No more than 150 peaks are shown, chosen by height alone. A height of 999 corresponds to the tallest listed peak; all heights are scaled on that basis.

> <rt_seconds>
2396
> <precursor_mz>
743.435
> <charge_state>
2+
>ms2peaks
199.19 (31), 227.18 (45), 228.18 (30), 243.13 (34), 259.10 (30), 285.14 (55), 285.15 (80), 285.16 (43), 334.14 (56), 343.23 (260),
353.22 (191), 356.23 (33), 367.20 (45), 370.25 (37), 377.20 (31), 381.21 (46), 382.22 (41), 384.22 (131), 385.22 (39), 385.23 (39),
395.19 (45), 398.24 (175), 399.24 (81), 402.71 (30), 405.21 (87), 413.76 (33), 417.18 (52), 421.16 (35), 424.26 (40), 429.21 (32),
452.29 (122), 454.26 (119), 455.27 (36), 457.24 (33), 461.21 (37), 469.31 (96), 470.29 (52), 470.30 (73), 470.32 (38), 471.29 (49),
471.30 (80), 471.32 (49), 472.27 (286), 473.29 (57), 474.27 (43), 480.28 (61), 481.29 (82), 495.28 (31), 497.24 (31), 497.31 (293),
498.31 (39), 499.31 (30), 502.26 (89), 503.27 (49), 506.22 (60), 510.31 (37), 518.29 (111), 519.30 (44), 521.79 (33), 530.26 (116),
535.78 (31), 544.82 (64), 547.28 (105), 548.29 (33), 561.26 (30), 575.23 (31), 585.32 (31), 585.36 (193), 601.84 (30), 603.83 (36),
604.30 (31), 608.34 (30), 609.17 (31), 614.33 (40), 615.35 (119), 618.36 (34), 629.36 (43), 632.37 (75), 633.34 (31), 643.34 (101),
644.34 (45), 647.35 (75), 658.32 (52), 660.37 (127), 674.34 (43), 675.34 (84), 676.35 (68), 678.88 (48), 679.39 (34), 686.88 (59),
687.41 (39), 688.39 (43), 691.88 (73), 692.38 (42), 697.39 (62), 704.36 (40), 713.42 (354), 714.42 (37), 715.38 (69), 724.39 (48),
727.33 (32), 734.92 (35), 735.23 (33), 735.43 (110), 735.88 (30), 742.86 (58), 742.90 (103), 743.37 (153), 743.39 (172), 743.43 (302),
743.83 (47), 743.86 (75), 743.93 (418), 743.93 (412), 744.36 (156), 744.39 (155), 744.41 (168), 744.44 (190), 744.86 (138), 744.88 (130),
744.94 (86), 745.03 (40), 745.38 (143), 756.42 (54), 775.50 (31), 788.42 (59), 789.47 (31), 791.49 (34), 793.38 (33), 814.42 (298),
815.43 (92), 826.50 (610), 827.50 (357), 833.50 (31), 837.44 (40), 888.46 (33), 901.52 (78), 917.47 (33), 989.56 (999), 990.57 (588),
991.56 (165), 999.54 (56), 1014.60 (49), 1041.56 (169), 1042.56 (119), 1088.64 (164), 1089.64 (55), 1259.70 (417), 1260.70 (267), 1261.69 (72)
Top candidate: LLGNVYLQIEPVK [99%]
Matched intensity: 46%; Backbone bonds with an ion: 10 of 12; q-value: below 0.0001; Precursor neutral mass: 1484.855 Da; Order not fixed by the main ion series: P11-K13
Fragment assignments: [(989.56, "y8"), (826.50, "y7"), (990.57, "y8+i"), (1259.70, "y11"), (827.50, "y7+i"), (713.42, "y6"), (497.31, "b5"), (472.27, "y4"), (1260.70, "y11+i"), (343.23, "y3"), (585.36, "y5"), (398.24, "b4"), (991.56, "y8+2i"), (1088.64, "y9"), (384.22, "int(LGNV)"), (660.37, "b6"), (454.26, "y4-H2O"), (643.34, "b6-NH3"), (469.31, "a5"), (405.21, "int(YLQ)"), (901.52, "b8"), (632.37, "a6"), (544.82, "y9²⁺"), (480.28, "b5-NH3"), (686.88, "y12²⁺"), (1089.64, "y9+i"), (756.42, "b7-NH3"), (1014.60, "b9"), (381.21, "b4-NH3"), (227.18, "b2"), (644.34, "b6-NH3+i"), (285.16, "int(LGN)"), (385.22, "int(LGNV)+i"), (498.31, "b5+i"), (470.32, "a5+i"), (714.42, "y6+i"), (455.27, "y4-H2O+i"), (734.92, "prec-NH3²⁺"), (243.13, "int(IE)"), (413.76, "y7²⁺"), (495.28, "y8²⁺"), (601.84, "y10²⁺")]

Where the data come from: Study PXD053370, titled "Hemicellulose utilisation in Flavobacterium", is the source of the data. The specimen is from Flavobacterium sp. F52. Recorded for this sample: strain: DSM2064 (UW101); material: whole cells; medium: minimal A medium with xyloglucan. The enzyme used for digestion was trypsin. Spectra were acquired on Orbitrap Fusion.